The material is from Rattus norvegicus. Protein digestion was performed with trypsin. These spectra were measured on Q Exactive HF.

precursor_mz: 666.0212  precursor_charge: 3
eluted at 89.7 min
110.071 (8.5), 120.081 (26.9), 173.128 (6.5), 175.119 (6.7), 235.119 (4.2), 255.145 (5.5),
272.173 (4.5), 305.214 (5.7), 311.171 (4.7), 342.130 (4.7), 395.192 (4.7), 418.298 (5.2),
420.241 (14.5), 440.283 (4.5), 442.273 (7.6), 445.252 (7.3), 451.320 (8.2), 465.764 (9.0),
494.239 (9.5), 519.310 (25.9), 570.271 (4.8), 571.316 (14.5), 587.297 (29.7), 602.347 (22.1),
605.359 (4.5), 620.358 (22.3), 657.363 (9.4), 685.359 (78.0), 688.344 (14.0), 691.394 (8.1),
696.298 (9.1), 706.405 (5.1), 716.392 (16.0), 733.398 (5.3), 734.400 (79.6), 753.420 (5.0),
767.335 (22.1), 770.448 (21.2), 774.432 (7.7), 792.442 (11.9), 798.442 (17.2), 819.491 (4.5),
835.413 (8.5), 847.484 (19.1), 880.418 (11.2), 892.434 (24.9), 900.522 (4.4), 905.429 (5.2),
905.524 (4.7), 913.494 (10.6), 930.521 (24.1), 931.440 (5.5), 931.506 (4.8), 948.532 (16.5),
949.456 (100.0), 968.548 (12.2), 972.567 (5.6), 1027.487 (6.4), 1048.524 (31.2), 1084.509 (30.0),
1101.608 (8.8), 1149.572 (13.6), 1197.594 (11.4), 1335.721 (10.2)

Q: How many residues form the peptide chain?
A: Its length is 16 residues.

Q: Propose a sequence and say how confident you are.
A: (tmtpro)-DVTNLTVGGFTPMSPR (0.99)

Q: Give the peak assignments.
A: F immonium at 120.081, y1 at 175.119, y2-NH3 at 255.145, y2 at 272.173, intact tag at 305.214, b1 at 420.241, b2 at 519.310, y5-NH3 at 570.271, y5 at 587.297, b3-H2O at 602.347, b3 at 620.358, y6 at 688.344, a4 at 706.405, b4-H2O at 716.392, b4 at 734.400, a5 at 819.491, y7 at 835.413, b5 at 847.484, y8 at 892.434, b6-H2O at 930.521, y9-H2O at 931.440, b6-NH3 at 931.506, b6 at 948.532, y9 at 949.456, y10 at 1048.524, y11 at 1149.572